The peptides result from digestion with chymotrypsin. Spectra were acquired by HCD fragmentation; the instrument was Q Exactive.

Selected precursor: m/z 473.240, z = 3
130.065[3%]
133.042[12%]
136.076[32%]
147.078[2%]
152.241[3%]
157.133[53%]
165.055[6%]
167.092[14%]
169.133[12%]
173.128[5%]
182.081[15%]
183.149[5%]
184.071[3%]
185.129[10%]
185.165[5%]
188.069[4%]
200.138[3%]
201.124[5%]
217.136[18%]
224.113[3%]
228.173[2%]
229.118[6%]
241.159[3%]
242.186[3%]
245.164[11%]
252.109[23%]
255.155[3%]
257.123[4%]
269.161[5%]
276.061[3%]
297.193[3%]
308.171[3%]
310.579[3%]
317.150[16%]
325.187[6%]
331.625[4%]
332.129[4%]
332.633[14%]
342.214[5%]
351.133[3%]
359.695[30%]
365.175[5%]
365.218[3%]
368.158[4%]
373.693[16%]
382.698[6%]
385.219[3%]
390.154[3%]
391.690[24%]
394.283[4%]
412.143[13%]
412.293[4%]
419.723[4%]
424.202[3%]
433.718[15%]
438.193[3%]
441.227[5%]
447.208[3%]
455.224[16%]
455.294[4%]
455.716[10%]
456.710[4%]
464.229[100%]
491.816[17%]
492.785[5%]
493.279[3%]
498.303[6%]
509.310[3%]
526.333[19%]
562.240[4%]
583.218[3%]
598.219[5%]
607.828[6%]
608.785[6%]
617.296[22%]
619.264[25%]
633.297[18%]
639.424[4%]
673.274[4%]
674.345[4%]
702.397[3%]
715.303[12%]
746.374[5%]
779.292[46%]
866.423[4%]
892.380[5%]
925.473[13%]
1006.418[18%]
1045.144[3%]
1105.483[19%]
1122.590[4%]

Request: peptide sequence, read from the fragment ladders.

The precursor's neutral mass is 1416.698 Da, given m/z 473.240 and charge 3+.

With water plus a proton (19.018) as the starting point, the y ladder from the C-terminus reads:
y1 182.081: +163.063 = Y
y2 368.158: +186.077 = W
y3 562.240: +194.082 = H(+57.02)
y4 619.264: +57.024 = G
y5 779.292: +160.028 = C(+57.02)
y6 892.380: +113.088 = L/I
y7 1006.418: +114.038 = N
y8 1105.483: +99.065 = V
From the last y ion to the intact peptide (MH+): 312.22 = an open gap

Series: b; read from: N-terminus; start: a proton (1.007):
b2 185.129: +184.122 = a gap, perhaps A + L/I
b4 412.293: +227.164 = a gap, perhaps K + V
b5 526.333: +114.040 = N
b6 639.424: +113.091 = L/I

The complement of y 1105.483 lies 128.10 from b 185.129: K

Partial sequence: <gap 184.122>KVNLC(+57.02)GH(+57.02)WY. Each L may be isoleucine.

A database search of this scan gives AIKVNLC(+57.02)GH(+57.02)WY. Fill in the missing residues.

184.122 Da is AI, whose residues add up to 184.121.
Total: 1416.697 Da calculated, 1416.698 Da from the precursor.

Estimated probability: 90%
Peak assignments: 133.042 is C(cam) immonium; 136.076 is Y immonium; 157.133 is a2+; 182.081 is y1+; 185.129 is b2+; 255.155 is b5-NH3++; 342.214 is int KVN; 368.158 is y2+; 390.154 is y5++; 394.283 is b4-H2O+; 412.143 is int C(+57.02)GH(+57.02); 412.293 is b4+; 509.310 is b5-NH3+; 526.333 is b5+; 562.240 is y3+; 598.219 is int C(+57.02)GH(+57.02)W; 608.785 is y9-NH3++; 617.296 is y9++; 619.264 is y4+; 639.424 is b6+; 779.292 is y5+; 892.380 is y6+; 1006.418 is y7+; 1105.483 is y8+